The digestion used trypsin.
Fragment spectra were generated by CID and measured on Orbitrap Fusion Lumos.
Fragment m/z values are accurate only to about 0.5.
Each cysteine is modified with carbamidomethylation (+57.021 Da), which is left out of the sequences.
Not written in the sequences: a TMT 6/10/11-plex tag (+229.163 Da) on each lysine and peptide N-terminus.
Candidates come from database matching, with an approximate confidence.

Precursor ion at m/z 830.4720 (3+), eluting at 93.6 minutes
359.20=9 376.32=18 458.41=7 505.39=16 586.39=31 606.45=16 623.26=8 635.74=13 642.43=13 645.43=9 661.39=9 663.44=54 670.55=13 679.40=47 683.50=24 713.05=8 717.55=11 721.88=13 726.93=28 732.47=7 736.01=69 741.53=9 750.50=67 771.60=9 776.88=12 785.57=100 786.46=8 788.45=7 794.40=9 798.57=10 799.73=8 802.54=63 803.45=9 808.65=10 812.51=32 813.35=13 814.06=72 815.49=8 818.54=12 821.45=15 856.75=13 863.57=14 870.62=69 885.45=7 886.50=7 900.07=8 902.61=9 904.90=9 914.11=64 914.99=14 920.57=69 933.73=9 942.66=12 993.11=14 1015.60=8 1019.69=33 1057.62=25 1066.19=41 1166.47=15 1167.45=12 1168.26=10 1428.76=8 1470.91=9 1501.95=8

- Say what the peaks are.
  b1 359.20, y1 376.32, y2 505.39, y3 606.45, b9^2 635.74, y4-H2O 645.43, y4 663.44, b10-H2O^2 670.55, b10^2 679.40, y12^2 717.55, b11-H2O^2 726.93, y5-H2O 732.47, b11^2 736.01, y5 750.50, b12^2 785.57, b5-H2O 788.45, b13^2 814.06, y6 863.57, b14^2 870.62, y7-H2O 902.61, b15^2 914.11, y7 920.57, b16-H2O^2 933.73, b16^2 942.66, b17^2 993.11, y8 1019.69, y18^2 1066.19, b11 1470.91

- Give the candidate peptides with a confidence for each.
  - EPRPPSYTISIVGLSGTEK [confident, 99%]

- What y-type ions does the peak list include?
  y1, y2, y3, y4, y5, y6, y7, y8, y12 and y18.

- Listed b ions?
  b1, b9, b10, b11, b12, b13, b14, b15, b16 and b17.

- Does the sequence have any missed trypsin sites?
  Zero missed sites.